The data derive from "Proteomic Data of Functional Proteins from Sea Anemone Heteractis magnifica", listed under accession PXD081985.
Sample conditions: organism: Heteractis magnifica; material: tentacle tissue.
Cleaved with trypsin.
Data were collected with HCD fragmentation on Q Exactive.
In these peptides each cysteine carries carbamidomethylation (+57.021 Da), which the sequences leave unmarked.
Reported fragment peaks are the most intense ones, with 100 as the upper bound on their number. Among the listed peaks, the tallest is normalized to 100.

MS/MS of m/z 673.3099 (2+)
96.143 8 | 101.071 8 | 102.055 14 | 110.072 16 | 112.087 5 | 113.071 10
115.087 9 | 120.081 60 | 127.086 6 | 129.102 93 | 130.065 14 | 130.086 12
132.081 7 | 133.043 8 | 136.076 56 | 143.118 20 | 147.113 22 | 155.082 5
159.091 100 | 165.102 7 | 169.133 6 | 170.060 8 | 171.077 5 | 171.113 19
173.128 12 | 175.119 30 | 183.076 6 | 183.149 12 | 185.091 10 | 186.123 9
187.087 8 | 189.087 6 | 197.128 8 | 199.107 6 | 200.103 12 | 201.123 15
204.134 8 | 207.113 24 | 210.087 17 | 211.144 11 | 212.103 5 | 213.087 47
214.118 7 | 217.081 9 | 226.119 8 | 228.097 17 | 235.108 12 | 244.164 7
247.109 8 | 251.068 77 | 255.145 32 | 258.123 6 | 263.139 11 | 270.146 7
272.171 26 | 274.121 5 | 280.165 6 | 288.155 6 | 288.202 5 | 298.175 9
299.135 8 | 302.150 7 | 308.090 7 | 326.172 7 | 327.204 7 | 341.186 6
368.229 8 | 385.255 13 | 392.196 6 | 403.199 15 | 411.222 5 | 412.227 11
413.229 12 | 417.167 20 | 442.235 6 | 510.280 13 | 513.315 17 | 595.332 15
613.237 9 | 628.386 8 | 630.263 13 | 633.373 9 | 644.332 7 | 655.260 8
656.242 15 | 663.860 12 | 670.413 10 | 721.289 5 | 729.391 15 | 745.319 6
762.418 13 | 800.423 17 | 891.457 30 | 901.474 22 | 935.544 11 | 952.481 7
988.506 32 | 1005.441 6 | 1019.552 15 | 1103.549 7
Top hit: not identified